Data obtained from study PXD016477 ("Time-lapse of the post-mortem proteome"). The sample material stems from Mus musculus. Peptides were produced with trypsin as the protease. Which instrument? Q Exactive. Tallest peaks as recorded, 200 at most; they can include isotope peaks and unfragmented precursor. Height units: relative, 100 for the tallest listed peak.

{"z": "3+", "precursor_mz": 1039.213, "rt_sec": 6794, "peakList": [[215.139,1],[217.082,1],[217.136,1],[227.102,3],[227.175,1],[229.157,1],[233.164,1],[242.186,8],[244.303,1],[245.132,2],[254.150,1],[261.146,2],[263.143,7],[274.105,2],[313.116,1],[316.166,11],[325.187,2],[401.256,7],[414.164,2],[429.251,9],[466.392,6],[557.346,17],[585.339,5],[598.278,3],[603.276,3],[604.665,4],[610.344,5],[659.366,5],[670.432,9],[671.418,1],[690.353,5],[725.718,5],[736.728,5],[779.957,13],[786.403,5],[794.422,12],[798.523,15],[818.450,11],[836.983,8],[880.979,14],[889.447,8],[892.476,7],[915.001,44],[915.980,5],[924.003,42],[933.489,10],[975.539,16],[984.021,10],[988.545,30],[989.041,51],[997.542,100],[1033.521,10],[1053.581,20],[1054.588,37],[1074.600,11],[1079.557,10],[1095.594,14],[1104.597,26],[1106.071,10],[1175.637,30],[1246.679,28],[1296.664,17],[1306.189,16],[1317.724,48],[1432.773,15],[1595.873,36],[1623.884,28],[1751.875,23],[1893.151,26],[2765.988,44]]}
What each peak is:
263.143 y(2) +IM
242.186 b(2) +LK
557.346 b(5) +PAF
670.432 b(6) +I
798.523 b(7) +K
779.957 b(15)^2
836.983 b(16)^2 +N
924.003 b(18)^2 +SS
997.542 b(19)^2 +F
1104.597 b(21)^2 +LT
245.132 y(2)-18
915.001 b(18)-18^2
988.545 b(19)-18^2
989.041 b(19)-17^2
1095.594 b(21)-18^2
1296.664 b(26)-17^2
1033.521 prec-17^3
215.139 int(LT)
217.082 int(TD)
227.175 int(LI)
274.105 int(TDG)
316.166 int(PAF)
429.251 int(PAFI)
Hits:
1) LKPAFIKPYGTVTAANSSFLTDGASAMLIM: 0.90
Mods: none
Elemental formula: C142H227N33O41S2
Calculated mass: 3114.6134 Da
Matched intensity: 44%
Bonds covered: 10 of 29
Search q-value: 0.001
Protein match: Trifunctional enzyme subunit beta, mitochondrial (Hadhb, Q99JY0)
Observed mass: 3114.617 Da
Peptide ends: one end was not made by the enzyme
Order taken from the database: L1-K2, P3-F5, P8-A15, L20-T21, D22-L28, I29-M30